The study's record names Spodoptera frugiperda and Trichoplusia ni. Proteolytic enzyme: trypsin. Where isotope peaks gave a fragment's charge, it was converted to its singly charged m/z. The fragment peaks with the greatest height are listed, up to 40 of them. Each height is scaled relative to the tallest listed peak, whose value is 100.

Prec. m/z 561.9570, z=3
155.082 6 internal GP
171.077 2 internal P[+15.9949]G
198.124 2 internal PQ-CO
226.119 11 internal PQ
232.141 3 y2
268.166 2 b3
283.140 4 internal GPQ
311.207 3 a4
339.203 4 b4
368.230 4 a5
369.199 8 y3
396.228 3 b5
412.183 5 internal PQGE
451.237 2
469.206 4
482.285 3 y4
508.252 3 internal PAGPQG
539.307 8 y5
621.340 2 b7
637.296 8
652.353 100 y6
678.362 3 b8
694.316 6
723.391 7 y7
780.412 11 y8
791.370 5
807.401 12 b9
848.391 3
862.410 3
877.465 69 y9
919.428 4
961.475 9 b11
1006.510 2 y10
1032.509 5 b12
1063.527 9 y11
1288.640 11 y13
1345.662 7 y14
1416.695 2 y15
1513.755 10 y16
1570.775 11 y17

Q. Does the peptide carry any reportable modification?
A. Yes. The peptide carries the following: oxidation on P13.

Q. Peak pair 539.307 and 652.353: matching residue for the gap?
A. The separation is 113.046, consistent with proline (P) with oxidation at residue mass 113.048.

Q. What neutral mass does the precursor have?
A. From (m/z − 1.00728) × 3 we get 1682.849 Da.

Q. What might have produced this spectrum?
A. IGPAGPQGEPGAP[+15.9949]GIHGR (highly likely, 90%)

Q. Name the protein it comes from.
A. Collagen alpha-1(IV) chain (LOC113501210, A0A7E5WBL6, Trichoplusia ni), residues 193 to 210.

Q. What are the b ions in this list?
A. b3, b4, b5, b7, b8, b9, b11 and b12.

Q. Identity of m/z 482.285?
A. Peak at m/z 482.285, assigned y4: the last 4 residues (IHGR), charge 1+.